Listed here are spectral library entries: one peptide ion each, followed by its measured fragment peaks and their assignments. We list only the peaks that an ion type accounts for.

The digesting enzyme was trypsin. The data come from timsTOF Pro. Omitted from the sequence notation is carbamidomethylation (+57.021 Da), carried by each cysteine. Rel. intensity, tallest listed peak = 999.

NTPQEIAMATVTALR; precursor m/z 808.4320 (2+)
  700.8789:999 y13(2+)
  731.4384:309 y7
  933.5129:299 y9
  355.1604:222 PQE internal
  862.4842:218 y8
  660.4056:127 y6
  754.3759:109 b7
  570.2546:102 b5
  670.3199:101 PQEIAM internal
  441.2083:66 b4
  1046.6035:64 y10
  665.3309:61 b6-18
  553.2299:47 b5-17
  652.3549:45 y12(2+)
  552.2448:44 b5-18
  539.2784:43 PQEIA internal
  559.3610:40 y5
  1175.6273:38 y11
How sure: 0.99

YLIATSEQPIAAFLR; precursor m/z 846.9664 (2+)
  787.4796:999 y7
  277.1566:338 b2
  915.5383:306 y8
  390.2431:284 b3
  577.3469:228 y5
  1398.7700:147 y13-18
  544.3123:134 b5-18
  249.1570:122 a2
  838.4580:121 parent-17(2+)
  506.3097:103 y4
  1131.6287:89 y10
  1044.5802:87 y9
  1303.6940:87 y12
How sure: 0.99